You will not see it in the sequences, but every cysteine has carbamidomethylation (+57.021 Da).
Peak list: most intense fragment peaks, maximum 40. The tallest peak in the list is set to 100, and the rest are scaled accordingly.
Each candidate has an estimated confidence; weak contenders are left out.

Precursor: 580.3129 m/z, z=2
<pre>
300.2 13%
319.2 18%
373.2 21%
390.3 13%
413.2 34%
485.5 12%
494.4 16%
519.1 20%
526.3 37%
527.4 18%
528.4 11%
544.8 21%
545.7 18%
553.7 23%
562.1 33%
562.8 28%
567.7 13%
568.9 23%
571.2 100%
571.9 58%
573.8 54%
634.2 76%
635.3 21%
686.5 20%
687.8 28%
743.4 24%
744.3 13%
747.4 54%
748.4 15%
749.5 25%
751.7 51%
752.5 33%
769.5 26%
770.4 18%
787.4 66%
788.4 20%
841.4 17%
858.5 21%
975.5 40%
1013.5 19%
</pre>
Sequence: GDEATDVVLLK
P(correct): 0.99
Next best: none found
PTMs: none
Chemical formula: C50H86N12O19
Calculated mass: 1158.6132 Da
Precursor error: -1.7 ppm
Explained intensity: 18%
Backbone bonds with an ion: 4 of 10
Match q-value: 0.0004
Order taken from the database: G1-D2, A4-T5, D6-L10
Marked peaks:
- y(6), 686.5
- y(8), 858.5
- y(9)^2, 494.4
- b(10), 1013.5
- y(8)-NH3, 841.4
- y(3) or b(4), 373.2
- y(7)-H2O or b(8)-H2O, 769.5
- y(7) or b(8), 787.4

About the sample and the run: Proteolysis was carried out with trypsin. Which fragmentation method? CID. Expect fragment mass errors of up to 0.5 m/z.